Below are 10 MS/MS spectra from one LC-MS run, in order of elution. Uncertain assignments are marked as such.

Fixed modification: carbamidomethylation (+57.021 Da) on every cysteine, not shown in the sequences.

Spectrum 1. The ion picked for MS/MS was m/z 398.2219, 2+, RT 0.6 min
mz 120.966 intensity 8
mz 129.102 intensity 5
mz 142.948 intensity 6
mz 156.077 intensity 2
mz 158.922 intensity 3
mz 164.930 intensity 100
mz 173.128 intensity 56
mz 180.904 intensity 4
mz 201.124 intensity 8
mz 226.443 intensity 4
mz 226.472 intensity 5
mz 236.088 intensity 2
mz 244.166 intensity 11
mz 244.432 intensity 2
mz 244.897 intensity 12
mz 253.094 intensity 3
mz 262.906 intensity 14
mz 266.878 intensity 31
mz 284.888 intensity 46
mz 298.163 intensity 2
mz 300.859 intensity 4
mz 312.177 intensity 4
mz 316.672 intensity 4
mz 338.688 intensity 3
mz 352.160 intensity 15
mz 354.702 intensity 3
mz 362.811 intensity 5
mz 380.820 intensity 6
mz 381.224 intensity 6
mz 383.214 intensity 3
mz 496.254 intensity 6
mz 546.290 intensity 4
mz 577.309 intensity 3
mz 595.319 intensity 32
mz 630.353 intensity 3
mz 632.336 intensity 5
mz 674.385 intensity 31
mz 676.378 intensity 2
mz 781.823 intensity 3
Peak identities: 129.102 [y1-H2O], 173.128 [a2], 201.124 [b2], 244.166 [y2], 298.163 [y5(2+)], 352.160 [int(VDH)], 354.702 [y6(2+)], 381.224 [y3], 496.254 [y4], 577.309 [y5-H2O], 595.319 [y5]
Sequences that fit:
- SLVDHPK - fairly confident
Observed mass: 794.429 Da

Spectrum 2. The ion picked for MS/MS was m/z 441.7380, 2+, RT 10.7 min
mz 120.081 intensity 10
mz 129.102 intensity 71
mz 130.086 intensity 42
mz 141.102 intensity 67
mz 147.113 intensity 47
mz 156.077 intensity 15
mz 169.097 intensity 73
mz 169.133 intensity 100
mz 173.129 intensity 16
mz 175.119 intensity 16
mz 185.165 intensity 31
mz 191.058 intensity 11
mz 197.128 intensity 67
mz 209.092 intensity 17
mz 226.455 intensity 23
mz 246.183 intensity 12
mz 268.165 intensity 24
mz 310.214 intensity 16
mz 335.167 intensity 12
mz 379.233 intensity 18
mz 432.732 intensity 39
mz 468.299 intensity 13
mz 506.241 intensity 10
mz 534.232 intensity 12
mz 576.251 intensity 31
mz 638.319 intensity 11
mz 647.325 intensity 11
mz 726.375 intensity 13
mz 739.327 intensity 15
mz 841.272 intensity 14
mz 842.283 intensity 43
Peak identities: none
Sequences that fit: none found
Observed mass: 881.461 Da

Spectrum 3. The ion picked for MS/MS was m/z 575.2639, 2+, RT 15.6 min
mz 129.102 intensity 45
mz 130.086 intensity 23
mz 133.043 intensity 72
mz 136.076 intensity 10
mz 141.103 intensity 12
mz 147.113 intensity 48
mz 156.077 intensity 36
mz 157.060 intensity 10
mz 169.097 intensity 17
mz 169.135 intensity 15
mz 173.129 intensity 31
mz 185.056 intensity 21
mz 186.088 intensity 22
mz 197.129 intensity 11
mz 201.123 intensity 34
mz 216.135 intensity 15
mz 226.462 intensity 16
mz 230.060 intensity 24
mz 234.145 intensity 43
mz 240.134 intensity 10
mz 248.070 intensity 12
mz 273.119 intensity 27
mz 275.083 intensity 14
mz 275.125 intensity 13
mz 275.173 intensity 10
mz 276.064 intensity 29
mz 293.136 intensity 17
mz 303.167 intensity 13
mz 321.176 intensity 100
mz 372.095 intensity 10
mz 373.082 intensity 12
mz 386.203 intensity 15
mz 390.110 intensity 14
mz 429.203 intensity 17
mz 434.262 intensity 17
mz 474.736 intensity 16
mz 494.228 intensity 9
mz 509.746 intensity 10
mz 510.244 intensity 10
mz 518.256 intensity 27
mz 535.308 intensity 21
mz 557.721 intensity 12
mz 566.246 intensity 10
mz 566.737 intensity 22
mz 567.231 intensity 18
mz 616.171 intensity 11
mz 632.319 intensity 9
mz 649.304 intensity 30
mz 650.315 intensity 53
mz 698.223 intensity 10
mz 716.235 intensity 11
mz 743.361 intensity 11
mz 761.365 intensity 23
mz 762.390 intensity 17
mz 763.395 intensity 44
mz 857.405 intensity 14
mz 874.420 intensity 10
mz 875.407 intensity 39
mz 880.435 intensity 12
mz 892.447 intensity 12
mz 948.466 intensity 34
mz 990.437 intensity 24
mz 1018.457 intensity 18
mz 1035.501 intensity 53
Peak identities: none
Sequences that fit: unknown
Observed mass: 1148.513 Da

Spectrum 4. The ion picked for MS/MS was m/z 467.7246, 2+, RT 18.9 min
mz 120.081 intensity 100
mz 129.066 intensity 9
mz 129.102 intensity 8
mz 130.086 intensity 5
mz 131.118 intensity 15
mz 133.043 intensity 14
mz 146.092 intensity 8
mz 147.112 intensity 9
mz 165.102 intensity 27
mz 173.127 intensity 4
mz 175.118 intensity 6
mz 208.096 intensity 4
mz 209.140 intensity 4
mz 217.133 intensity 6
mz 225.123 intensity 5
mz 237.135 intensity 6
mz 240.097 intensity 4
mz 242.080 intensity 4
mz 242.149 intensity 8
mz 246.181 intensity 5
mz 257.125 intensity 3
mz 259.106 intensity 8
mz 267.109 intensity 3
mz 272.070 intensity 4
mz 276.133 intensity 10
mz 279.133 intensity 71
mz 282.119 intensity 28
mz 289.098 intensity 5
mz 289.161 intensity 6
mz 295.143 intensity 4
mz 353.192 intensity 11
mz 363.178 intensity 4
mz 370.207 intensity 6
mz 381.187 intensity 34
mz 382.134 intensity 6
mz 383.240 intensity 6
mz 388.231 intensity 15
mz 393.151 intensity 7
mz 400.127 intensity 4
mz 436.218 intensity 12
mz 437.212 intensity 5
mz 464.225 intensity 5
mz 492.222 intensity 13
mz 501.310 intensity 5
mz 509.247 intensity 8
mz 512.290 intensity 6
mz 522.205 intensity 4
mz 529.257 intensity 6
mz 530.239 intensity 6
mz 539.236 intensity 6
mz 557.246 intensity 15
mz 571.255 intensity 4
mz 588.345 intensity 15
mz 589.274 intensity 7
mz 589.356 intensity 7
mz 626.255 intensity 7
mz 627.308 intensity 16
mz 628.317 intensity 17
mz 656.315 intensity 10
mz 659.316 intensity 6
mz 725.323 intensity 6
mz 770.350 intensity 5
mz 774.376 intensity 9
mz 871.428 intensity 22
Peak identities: none
Sequences that fit: unassigned
Observed mass: 933.435 Da

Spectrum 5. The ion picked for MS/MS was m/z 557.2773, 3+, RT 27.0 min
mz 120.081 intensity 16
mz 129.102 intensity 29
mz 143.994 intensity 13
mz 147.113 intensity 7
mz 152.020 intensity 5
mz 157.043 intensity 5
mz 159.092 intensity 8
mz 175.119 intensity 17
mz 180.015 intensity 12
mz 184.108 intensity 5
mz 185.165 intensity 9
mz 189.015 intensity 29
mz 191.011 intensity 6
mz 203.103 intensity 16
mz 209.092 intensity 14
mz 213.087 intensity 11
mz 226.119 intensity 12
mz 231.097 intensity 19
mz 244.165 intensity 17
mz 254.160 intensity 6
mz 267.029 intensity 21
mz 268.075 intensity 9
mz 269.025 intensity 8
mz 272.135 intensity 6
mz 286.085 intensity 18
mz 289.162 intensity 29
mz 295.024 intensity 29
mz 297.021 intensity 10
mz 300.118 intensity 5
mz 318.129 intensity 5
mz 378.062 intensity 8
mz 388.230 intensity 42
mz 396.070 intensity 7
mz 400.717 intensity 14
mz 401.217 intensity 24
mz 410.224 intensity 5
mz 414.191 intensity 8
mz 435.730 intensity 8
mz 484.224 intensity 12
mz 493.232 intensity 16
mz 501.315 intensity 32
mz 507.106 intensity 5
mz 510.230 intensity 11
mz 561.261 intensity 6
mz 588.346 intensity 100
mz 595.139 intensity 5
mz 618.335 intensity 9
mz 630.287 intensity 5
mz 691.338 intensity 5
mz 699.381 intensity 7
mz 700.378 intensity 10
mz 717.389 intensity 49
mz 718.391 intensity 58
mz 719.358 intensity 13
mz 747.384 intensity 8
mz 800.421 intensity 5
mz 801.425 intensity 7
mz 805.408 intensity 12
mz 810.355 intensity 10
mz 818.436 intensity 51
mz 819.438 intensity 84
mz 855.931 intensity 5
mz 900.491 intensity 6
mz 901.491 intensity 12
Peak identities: 129.102 [y1-H2O], 147.113 [y1], 159.092 [immonium W], 510.230 [b5], 618.335 [y5], 747.384 [y6], 810.355 [b7]
Sequences that fit:
- HVGTDWNIEIDDKK - tentative
Observed mass: 1668.810 Da

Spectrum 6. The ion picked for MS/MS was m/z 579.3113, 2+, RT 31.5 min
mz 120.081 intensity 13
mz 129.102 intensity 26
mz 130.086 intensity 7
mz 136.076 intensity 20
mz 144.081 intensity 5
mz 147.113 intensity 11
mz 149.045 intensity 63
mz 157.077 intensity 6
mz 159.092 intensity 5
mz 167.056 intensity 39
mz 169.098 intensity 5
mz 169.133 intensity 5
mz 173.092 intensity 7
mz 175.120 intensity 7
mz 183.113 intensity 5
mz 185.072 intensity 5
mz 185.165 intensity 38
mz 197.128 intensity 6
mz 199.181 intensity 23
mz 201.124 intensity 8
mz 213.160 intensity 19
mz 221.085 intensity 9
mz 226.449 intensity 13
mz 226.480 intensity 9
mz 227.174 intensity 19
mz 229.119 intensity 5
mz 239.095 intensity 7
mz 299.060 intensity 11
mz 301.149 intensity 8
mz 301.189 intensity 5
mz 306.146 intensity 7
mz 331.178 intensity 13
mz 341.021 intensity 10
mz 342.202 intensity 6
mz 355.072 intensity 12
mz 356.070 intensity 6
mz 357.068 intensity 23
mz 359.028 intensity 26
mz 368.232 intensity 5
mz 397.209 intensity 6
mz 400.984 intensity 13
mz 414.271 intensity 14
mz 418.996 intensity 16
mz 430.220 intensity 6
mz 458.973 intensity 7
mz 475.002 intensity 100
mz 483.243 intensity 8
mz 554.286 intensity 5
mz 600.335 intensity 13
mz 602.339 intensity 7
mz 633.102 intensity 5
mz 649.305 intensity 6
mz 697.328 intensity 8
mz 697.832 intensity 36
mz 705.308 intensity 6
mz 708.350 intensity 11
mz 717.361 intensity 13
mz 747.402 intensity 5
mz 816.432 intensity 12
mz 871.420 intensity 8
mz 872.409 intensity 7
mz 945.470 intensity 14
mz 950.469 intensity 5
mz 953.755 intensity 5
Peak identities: 129.102 [y1-H2O], 130.086 [y1-NH3], 147.113 [y1], 185.165 [a2], 201.124 [y2-NH3], 213.160 [b2], 342.202 [b3], 414.271 [y4], 602.339 [y6], 717.361 [y7], 816.432 [y8], 945.470 [y9]
Sequences that fit:
- LVEVDGMPVAK - fairly confident
Observed mass: 1156.608 Da

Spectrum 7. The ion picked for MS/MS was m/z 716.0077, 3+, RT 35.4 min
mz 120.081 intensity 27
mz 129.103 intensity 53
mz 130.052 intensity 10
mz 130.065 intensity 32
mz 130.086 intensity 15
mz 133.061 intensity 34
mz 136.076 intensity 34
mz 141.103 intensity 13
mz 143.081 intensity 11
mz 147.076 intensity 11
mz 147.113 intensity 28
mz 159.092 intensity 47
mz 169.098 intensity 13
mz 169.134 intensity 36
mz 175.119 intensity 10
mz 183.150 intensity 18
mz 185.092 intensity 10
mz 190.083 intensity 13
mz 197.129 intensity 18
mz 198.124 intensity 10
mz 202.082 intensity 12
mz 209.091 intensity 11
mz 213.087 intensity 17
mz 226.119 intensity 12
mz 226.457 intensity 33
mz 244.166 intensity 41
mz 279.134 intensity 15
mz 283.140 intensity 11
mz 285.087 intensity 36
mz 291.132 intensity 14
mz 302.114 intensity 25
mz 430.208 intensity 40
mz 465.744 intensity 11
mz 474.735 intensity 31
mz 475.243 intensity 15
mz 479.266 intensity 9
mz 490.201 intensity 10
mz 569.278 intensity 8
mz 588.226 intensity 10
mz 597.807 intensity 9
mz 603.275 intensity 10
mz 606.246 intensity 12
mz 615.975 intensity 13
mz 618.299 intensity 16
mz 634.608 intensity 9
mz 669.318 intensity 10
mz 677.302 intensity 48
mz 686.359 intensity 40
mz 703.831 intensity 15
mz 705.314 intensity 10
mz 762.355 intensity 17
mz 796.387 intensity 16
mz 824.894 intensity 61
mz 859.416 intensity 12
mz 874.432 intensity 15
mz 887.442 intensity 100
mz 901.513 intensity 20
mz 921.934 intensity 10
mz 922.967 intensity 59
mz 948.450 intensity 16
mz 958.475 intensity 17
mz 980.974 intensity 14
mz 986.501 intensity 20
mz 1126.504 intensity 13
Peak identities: 159.092 [immonium W], 175.119 [y1], 302.114 [b2], 597.807 [y11(2+)], 677.302 [y6], 796.387 [y15(2+)], 824.894 [y16(2+)], 874.432 [y17(2+)], 887.442 [y8], 986.501 [y9]
Sequences that fit:
- WDPVGPNGEHAVPLPSCASR - fairly confident
Observed mass: 2145.001 Da

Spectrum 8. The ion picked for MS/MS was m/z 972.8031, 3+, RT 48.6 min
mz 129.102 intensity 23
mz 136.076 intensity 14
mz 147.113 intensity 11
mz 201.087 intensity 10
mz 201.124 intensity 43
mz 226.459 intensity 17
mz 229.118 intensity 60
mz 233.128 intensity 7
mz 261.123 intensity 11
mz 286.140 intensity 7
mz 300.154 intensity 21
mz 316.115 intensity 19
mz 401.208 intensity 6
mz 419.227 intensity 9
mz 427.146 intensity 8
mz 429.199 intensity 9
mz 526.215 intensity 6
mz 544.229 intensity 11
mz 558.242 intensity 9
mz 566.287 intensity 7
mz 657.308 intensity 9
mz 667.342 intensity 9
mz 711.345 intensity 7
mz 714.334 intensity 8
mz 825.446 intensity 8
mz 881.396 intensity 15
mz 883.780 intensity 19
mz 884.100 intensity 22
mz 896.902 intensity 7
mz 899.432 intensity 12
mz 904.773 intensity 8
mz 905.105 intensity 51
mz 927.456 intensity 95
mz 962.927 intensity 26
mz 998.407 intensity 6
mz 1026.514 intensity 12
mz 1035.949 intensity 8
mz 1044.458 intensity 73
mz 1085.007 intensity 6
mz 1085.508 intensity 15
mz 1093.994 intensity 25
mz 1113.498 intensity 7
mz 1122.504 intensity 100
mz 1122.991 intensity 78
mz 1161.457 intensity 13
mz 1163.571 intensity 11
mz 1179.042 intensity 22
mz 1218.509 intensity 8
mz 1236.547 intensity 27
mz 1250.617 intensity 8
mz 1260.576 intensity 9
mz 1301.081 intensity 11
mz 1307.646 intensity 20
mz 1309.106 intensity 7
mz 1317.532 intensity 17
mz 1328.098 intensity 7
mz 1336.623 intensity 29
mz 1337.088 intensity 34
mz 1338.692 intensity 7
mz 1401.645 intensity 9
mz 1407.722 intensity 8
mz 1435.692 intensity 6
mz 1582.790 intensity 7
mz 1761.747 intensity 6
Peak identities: 129.102 [y1-H2O], 136.076 [immonium Y], 147.113 [y1], 201.124 [a2], 229.118 [b2], 300.154 [b3], 401.208 [y5-H2O], 419.227 [y5], 429.199 [b4], 526.215 [b5-H2O], 544.229 [b5], 566.287 [y6], 657.308 [b6], 667.342 [y7], 714.334 [b7], 1309.106 [y23(2+)]
Sequences that fit:
- VEAEDLGVYYCLQATHFPRTFGGGTK - fairly confident
Observed mass: 2915.387 Da

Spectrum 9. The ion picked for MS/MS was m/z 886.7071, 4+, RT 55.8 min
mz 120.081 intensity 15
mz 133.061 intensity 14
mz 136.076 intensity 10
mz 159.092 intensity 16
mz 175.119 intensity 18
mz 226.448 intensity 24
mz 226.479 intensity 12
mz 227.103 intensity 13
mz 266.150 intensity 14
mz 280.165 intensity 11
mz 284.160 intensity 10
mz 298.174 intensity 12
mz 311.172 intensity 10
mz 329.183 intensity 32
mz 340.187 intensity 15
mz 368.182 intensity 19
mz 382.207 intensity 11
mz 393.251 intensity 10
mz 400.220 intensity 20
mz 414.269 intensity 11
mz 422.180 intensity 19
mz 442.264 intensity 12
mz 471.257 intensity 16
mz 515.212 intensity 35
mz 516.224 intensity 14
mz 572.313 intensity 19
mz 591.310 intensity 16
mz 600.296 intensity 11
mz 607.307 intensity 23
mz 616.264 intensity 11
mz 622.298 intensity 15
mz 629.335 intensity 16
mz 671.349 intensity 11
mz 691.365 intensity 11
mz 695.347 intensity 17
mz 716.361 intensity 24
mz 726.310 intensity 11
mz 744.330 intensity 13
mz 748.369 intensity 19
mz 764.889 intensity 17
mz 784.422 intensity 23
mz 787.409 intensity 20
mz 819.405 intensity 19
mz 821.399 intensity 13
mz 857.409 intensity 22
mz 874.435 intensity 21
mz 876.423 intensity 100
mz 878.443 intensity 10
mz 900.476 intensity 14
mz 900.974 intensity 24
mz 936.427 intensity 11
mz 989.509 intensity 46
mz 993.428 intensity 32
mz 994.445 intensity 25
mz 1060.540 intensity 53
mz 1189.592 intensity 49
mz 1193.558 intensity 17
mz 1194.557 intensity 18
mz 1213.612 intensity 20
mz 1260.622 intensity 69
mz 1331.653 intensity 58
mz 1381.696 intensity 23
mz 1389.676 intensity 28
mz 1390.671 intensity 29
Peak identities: 120.081 [immonium F], 159.092 [immonium W], 175.119 [y1], 572.313 [y6], 607.307 [y13(2+)], 629.335 [y7], 691.365 [y15(2+)], 716.361 [y8], 764.889 [y16(2+)], 787.409 [y9], 857.409 [y10-NH3], 874.435 [y10], 1213.612 [y13], 1381.696 [y15]
Sequences that fit:
- TAASGIGLATITADGTVLDTWFPAPELSASGPAGTAR - fairly confident
Observed mass: 3542.799 Da
Looks chimeric with: ISAGLAAEALGAMEEALR, charge 2, m/z 886.96; its peaks: 329.183 [b4], 442.264 [b5], 784.422 [b9], 819.405 [y7], 876.423 [y8], 989.509 [y9], 1060.540 [y10], 1260.622 [y12], 1331.653 [y13]

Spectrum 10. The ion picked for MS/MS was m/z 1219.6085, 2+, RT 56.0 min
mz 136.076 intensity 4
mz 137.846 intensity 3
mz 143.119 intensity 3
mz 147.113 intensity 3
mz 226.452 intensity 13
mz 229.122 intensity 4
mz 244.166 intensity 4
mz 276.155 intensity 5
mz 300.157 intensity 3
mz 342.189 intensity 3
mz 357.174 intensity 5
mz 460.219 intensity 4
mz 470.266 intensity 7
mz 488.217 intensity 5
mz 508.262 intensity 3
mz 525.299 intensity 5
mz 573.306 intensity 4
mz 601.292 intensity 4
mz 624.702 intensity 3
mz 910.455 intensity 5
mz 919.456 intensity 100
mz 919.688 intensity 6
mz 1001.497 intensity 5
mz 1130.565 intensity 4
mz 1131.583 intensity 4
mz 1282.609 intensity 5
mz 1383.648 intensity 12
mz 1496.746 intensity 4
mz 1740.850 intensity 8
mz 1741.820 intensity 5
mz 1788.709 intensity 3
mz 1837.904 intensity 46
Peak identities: 143.119 [a2], 147.113 [y1], 276.155 [y2], 300.157 [int(LDA)], 470.266 [b5], 573.306 [a6], 601.292 [b6], 910.455 [y17-H2O(2+)], 919.456 [y17(2+)], 1282.609 [y12], 1383.648 [y13], 1496.746 [y14], 1740.850 [y16], 1837.904 [y17]
Sequences that fit:
- GLLDAMPPFITGGSMIETVTMEK - fairly confident
Observed mass: 2437.202 Da

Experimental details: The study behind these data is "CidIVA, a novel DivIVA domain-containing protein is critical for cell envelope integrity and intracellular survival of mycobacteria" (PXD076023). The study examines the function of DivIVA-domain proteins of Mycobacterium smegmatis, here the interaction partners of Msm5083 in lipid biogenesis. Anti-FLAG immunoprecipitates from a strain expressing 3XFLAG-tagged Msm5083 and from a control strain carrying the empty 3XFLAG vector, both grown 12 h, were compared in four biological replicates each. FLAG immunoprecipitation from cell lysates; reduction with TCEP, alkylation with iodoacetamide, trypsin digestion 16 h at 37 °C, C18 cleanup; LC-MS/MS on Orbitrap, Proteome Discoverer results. Sample conditions: organism: Mycobacterium smegmatis; material: cell lysate immunoprecipitate; treatment: anti-FLAG pull-down; time: 12 h growth. The protease used was trypsin. Acquired on orbitrap with HCD.